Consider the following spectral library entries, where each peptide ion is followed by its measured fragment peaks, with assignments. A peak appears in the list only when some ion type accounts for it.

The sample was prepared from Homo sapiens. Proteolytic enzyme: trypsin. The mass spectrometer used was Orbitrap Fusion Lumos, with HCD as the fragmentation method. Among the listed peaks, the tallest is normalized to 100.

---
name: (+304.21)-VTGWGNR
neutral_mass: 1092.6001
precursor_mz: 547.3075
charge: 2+
mz: [158.092, 159.092, 175.119, 272.135, 305.214, 376.288, 404.283, 505.331, 538.303, 562.352, 589.284, 690.331, 720.436, 748.429, 805.452]
RelativeIntensity: [26, 34, 100, 28, 31, 28, 52, 37, 40, 48, 29, 52, 29, 29, 42]
ion: ["y1-NH3", "W immonium", "y1", "y2-NH3", "intact tag", "a1", "b1", "b2", "prec-H2O^2", "b3", "y5", "y6", "a4", "b4", "b5"]
P(correct): 99%

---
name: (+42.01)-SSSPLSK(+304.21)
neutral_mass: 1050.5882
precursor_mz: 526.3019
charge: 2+
mz: [157.097, 183.149, 185.092, 199.071, 211.144, 276.119, 280.166, 286.103, 298.176, 304.114, 305.215, 365.743, 374.748, 383.156, 401.167, 451.320, 520.342, 538.352, 633.425, 651.436, 730.478, 748.489]
RelativeIntensity: [3, 34, 2, 8, 13, 2, 2, 17, 7, 3, 2, 8, 23, 7, 2, 28, 3, 100, 2, 34, 2, 48]
ion: ["int SP-CO", "int PL-CO", "int SP", "b2-H2O", "int PL", "a3", "int SPL-H2O", "b3-H2O", "int SPL", "b3", "intact tag", "y4-H2O^2", "y4^2", "b4-H2O", "b4", "y1", "y2-H2O", "y2", "y3-H2O", "y3", "y4-H2O", "y4"]
P(correct): 95%